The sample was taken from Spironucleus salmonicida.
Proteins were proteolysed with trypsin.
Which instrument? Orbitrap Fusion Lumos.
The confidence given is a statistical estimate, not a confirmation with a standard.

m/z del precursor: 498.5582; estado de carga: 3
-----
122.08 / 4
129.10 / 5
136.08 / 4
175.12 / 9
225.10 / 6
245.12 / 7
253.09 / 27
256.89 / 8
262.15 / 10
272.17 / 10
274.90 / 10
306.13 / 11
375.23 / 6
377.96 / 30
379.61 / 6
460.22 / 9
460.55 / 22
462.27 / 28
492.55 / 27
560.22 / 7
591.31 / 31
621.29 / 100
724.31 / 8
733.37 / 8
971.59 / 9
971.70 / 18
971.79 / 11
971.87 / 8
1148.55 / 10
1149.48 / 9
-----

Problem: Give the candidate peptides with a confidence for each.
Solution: DHSRDYEESISR (confidence 99%)

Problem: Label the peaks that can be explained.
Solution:
136.08 → Y immonium
175.12 → y1
225.10 → a2
245.12 → y2-NH3
253.09 → b2
262.15 → y2
306.13 → b5^2+
375.23 → y3
460.22 → y11^3+
462.27 → y4
492.55 → prec-H2O^3+
560.22 → b9^2+
591.31 → y5
621.29 → y10^2+